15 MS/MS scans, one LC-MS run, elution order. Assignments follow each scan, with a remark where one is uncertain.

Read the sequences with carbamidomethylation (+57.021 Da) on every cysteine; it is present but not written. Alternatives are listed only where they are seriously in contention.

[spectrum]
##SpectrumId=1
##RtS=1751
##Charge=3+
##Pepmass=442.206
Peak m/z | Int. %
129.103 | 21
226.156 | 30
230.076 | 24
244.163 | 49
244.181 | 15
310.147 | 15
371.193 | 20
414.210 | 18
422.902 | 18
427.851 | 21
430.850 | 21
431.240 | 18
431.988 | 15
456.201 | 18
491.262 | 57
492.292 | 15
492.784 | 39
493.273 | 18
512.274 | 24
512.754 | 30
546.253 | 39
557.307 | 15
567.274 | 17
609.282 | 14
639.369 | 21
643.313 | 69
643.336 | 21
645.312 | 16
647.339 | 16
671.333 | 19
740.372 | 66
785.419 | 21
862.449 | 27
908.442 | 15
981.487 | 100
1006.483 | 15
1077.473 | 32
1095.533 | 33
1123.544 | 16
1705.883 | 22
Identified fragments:
639.369  y6
981.487  y9
1095.533  y10
230.076  b2
129.103  y1-H2O
Candidate: DNNPNMGQGLHK
Est. probability: 90%
Matched intensity: 18%
Source protein: Syntaxin-binding protein 1 (D915_006772, A0A4E0R5N3)
Protein positions: 199-210
Precursor neutral mass: 1323.596 Da
Residues the ladder does not order: D1-N2, P4-M6, G7-K12

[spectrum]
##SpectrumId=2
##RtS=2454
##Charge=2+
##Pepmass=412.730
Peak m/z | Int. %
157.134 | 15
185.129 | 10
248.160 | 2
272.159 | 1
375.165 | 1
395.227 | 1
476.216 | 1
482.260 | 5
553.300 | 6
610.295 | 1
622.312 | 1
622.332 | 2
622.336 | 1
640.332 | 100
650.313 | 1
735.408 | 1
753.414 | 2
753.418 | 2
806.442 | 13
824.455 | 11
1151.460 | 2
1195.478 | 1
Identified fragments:
248.160  y2
395.227  y3
482.260  y4
553.300  y5
640.332  y6
753.414  y7
185.129  b2
272.159  b3
622.312  y6-H2O
735.408  y7-H2O
157.134  a2
824.455  p
Candidate: ALSASFTK
Est. probability: 99%
Matched intensity: 86%
Precursor neutral mass: 823.445 Da
Residues the ladder does not order: T7-K8

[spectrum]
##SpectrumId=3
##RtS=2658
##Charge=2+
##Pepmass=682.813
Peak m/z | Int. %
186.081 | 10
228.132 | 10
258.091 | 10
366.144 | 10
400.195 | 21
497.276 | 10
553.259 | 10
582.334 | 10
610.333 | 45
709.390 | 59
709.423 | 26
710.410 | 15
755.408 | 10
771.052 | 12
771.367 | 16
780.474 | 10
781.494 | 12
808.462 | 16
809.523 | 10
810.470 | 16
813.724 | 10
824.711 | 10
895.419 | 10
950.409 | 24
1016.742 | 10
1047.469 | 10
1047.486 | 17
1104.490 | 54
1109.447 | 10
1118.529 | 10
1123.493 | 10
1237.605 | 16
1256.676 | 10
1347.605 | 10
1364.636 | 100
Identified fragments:
950.409  y7
1047.469  y8
1104.490  y9
Candidate: LM(ox)GPCQEVMQR
Est. probability: 90%
Matched intensity: 13%
Source protein: cAMP-dependent protein kinase type II regulatory subunit (D915_001055, A0A4E0RMW0)
Protein positions: 320-330
Precursor neutral mass: 1363.611 Da
Residues the ladder does not order: L1-M2, C5-R11

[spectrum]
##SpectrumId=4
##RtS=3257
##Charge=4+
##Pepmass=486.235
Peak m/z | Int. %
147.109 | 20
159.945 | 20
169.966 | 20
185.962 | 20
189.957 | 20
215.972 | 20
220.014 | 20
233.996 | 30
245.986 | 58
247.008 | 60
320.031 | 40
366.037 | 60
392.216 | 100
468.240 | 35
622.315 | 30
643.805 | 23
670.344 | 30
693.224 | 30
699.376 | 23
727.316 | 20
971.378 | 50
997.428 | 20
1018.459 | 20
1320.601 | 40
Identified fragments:
392.216  y4
622.315  y6
1320.601  b11
Candidate: TSM(ox)ENNFRPVQMVSSAK
Est. probability: 55%
Precursor neutral mass: 1940.911 Da

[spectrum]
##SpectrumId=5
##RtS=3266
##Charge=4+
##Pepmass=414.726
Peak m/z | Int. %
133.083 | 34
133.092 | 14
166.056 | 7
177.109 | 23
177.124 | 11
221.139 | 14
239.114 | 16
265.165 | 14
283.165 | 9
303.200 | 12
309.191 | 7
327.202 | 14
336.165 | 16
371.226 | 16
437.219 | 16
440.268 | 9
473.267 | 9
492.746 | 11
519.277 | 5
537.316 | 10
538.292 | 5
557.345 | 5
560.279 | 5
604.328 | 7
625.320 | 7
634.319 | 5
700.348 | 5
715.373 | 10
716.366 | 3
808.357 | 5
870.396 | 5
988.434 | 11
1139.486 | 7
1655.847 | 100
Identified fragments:
303.200  y3
440.268  y4
537.316  y5
473.267  y12+++
239.114  b2
808.357  b6
Candidate: THVM(ox)WHVLVPHGVK
Est. probability: 90%
Matched intensity: 14%
Source protein: Synaptotagmin-2 (D915_002984, A0A2H1CLA5)
Protein positions: 357-370
Precursor neutral mass: 1654.875 Da
Residues the ladder does not order: T1-H2, V3-H6, V7-V9, G12-K14

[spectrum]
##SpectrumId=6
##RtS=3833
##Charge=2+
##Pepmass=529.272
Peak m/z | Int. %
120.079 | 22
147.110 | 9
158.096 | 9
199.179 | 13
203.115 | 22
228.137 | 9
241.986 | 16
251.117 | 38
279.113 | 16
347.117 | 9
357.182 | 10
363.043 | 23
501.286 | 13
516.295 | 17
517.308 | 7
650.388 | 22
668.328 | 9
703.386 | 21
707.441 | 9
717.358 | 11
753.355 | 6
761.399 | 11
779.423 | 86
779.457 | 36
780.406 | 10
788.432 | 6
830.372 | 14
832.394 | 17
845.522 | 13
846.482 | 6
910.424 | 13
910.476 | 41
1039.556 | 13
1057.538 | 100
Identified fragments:
147.110  y1
650.388  y5
779.423  y6
910.476  y7
279.113  b2
761.399  y6-H2O
251.117  a2
120.079  imm(F)
Candidate: FMEQVIYK
Est. probability: 95%
Matched intensity: 36%
Source protein: Actin protein 3B (D915_000264, A0A4E0RPE2)
Protein positions: 180-187
Precursor neutral mass: 1056.529 Da
Residues the ladder does not order: Q4-Y7

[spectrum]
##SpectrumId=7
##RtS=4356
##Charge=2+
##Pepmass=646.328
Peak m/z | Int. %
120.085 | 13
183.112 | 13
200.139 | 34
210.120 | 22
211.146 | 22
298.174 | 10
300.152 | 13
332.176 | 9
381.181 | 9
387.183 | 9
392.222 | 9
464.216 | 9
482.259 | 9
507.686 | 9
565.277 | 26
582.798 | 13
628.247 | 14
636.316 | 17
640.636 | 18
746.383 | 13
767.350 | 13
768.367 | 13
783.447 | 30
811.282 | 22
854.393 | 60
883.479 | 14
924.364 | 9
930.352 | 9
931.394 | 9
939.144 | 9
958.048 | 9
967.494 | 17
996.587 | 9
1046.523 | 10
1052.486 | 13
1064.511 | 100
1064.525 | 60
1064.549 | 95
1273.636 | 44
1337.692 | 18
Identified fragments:
565.277  y5
636.316  y6
767.350  y7
854.393  y8
1064.525  y10
1046.523  y10-H2O
210.120  b2-H2O
200.139  a2
298.174  internal-PLS
Candidate: QVPLSMATSMAR
Est. probability: 90%
Matched intensity: 30%
Source protein: RAB27B member RAS oncogene family (D915_005140, A0A2H1CCH9)
Protein positions: 153-164
Precursor neutral mass: 1290.641 Da
Residues the ladder does not order: Q1-V2, P3-L4, T8-R12

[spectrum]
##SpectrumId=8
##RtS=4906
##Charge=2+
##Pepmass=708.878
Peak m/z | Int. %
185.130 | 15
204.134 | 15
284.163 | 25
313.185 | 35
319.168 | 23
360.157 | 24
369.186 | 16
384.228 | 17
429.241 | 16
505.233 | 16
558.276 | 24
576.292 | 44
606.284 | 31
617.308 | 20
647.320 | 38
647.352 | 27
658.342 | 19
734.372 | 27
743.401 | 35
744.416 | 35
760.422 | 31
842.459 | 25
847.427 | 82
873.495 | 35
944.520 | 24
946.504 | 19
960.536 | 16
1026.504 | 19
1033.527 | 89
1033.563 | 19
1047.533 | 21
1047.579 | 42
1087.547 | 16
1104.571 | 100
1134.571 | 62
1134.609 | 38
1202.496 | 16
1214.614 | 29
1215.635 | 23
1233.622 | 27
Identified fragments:
204.134  y2
505.233  y4
606.284  y5
847.427  y7
946.504  y8
1033.527  y9
1104.571  y10
185.130  b2
313.185  b3
384.228  b4
1087.547  y10-NH3
1214.614  y11-H2O
Candidate: ALQASVIQTWDGK
Est. probability: 99%
Matched intensity: 38%
Source protein: Fructose-bisphosphate aldolase (D915_004403, A0A4E0RDG5)
Protein positions: 309-321
Precursor neutral mass: 1415.741 Da
Residues the ladder does not order: A1-L2, I7-Q8, W10-D11, G12-K13

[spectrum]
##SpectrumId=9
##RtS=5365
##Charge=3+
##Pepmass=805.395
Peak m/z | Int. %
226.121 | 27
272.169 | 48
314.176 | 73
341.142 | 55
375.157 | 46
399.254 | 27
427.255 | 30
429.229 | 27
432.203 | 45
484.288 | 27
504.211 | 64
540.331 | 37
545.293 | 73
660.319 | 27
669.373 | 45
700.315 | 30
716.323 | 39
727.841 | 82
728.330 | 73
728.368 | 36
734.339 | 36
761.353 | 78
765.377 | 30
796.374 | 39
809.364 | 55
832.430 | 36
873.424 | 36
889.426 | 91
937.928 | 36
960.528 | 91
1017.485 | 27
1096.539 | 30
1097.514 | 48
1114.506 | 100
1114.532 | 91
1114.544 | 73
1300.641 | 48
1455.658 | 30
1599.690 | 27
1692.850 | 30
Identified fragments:
272.169  y2
432.203  y3
545.293  y4
660.319  y5
761.353  y6
889.426  y7
1017.485  y8
1114.532  y9
727.841  y12++
809.364  y13++
937.928  y15++
314.176  b3
427.255  b4
540.331  b5
669.373  b6
1300.641  b11
1096.539  y9-H2O
1097.514  y9-NH3
226.121  internal-PQ
504.211  internal-YPNE
Candidate: AEILLEQYPNEPQQTDICPR
Est. probability: 99%
Matched intensity: 54%
Source protein: C2 domain-containing protein (D915_001305, A0A4E0RXA0)
Protein positions: 411-430
Precursor neutral mass: 2413.163 Da
Residues the ladder does not order: A1-I3, P9-E11, P19-R20

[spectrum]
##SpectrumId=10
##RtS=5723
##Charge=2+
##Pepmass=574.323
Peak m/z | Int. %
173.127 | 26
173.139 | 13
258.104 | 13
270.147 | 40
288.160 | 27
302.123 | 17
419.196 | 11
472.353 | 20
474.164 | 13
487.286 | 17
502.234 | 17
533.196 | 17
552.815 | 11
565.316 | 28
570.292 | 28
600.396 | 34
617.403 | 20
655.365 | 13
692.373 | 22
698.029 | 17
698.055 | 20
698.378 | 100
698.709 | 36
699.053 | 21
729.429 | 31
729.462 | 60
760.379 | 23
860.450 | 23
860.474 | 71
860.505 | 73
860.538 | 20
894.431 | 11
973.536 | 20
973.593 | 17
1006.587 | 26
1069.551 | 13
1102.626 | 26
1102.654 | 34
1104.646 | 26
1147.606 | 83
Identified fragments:
472.353  y4
600.396  y5
729.462  y6
860.505  y7
973.593  y8
487.286  y8++
288.160  b3
419.196  b4
270.147  b3-H2O
565.316  p-H2O++
Candidate: SSIMEQLVIK
Est. probability: 99%
Matched intensity: 29%
Source protein: Palmitoyltransferase (D915_006251, A0A4E0R7S1)
Protein positions: 117-126
Precursor neutral mass: 1146.631 Da
Residues the ladder does not order: L7-K10

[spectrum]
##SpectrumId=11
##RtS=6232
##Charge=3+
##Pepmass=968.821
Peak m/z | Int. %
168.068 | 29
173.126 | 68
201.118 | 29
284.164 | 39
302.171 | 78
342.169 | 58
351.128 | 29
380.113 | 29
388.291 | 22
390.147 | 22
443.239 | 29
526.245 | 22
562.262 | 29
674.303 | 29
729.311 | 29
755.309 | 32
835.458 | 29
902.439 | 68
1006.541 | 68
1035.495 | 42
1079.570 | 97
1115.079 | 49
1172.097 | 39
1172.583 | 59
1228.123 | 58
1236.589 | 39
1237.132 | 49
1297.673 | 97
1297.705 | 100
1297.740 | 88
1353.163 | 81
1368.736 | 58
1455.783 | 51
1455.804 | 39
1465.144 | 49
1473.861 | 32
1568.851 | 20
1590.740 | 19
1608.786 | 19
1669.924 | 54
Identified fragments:
388.291  y3
1297.705  y11
1368.736  y12
1455.783  y13
1568.851  y14
1669.924  y15
835.458  y15++
1079.570  y20++
1115.079  y21++
1172.097  y22++
302.171  b3
562.262  b5
1228.123  y23-NH3++
284.164  b3-H2O
729.311  b7-H2O
1590.740  b16-NH3
173.126  a2
Candidate: SITMENAM(ox)GNAVTLSAPEDQVNNLLKK
Est. probability: 90%
Matched intensity: 45%
Source protein: Charged multivesicular body protein 1 (D915_004595, A0A4E0RBD7)
Protein positions: 134-160
Precursor neutral mass: 2903.441 Da
Residues the ladder does not order: S1-T3, M4-E5, M8-V12, P17-L24, L25-K27

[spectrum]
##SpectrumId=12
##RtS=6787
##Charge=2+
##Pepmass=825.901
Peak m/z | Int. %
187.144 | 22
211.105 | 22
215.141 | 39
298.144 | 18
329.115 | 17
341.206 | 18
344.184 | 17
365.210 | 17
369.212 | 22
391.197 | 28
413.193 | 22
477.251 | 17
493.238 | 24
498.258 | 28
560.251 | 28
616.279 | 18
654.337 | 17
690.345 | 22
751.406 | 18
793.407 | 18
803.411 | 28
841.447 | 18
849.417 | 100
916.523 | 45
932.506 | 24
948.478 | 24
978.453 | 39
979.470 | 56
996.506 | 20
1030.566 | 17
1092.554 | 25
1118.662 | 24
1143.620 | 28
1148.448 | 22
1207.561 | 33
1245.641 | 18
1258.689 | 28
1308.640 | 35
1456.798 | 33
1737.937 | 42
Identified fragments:
477.251  y4
849.417  y8
978.453  y9
215.141  b2
344.184  b3
560.251  b5
187.144  a2
Candidate: TLETDIEGDLSGCLK
Est. probability: 90%
Matched intensity: 24%
Source protein: Annexin (D915_000997, A0A4E0S3V8)
Protein positions: 157-171
Precursor neutral mass: 1649.787 Da
Residues the ladder does not order: T1-L2, T4-D5, G8-S11, G12-K15

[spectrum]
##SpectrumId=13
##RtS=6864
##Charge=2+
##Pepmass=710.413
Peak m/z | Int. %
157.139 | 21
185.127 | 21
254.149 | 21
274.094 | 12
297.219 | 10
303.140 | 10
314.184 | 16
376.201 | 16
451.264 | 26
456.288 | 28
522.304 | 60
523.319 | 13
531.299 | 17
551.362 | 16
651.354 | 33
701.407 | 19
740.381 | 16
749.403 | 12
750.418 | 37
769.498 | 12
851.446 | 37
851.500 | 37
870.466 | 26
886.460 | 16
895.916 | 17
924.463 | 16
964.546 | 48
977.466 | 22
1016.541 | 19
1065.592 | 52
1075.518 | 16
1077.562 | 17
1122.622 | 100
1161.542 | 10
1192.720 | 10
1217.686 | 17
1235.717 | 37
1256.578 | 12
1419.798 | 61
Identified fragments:
451.264  y3
522.304  y4
651.354  y5
750.418  y6
851.446  y7
964.546  y8
1065.592  y9
1122.622  y10
1235.717  y11
185.127  b2
456.288  b5
1217.686  y11-H2O
551.362  b6-H2O
701.407  p-H2O++
Candidate: AILGTLTVEAIYR
Est. probability: 99%
Matched intensity: 54%
Source protein: Flotillin (D915_008167, A0A4E0R0N1)
Protein positions: 112-124
Precursor neutral mass: 1418.811 Da
Residues the ladder does not order: A1-I2, I11-R13

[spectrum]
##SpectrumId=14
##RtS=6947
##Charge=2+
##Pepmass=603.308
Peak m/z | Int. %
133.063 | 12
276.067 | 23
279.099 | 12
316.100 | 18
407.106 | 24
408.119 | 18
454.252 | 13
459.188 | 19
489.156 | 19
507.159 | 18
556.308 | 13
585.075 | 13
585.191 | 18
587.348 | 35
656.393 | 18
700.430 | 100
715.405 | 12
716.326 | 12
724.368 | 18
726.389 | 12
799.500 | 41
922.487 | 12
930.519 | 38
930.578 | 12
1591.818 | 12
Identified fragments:
587.348  y5
700.430  y6
799.500  y7
276.067  b2
407.106  b3
Candidate: DCMVLGELLR
Est. probability: 90%
Matched intensity: 41%
Source protein: Growth hormone regulated TBC protein 1 A (D915_004045, A0A4E0RGD2)
Protein positions: 208-217
Precursor neutral mass: 1204.601 Da
Residues the ladder does not order: D1-C2, G6-R10

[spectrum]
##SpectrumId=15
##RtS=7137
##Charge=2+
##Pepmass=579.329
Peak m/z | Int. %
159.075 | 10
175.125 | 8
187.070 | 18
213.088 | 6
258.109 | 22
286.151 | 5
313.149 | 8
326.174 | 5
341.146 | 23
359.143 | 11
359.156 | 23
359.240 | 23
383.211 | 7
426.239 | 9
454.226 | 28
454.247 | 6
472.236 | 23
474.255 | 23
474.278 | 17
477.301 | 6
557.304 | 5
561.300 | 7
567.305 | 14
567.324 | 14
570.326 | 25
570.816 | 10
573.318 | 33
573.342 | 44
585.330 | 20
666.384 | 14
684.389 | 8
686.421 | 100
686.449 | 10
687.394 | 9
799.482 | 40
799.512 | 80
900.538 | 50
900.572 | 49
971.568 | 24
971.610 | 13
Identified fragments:
359.240  y3
573.342  y5
686.421  y6
799.512  y7
900.538  y8
187.070  b2
258.109  b3
359.156  b4
472.236  b5
585.330  b6
684.389  b7
477.301  y9-H2O++
341.146  b4-H2O
454.226  b5-H2O
567.305  b6-H2O
666.384  b7-H2O
159.075  a2
570.326  p-H2O++
570.816  p-NH3++
Candidate: DAATLLVDALR
Est. probability: 99%
Matched intensity: 63%
Source protein: Kinesin light chain (D915_001772, A0A4E0RLF7)
Protein positions: 251-261
Precursor neutral mass: 1156.643 Da
Residues the ladder does not order: D1-A2, A9-R11

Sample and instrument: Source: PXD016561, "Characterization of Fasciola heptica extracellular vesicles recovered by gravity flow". The sample was sourced from Fasciola hepatica. Experimental condition: material: extracellular vesicles from excretory-secretory products; time: adult stage, 5 h culture; extract: gravity flow dialysis isolation. Proteolysis: trypsin.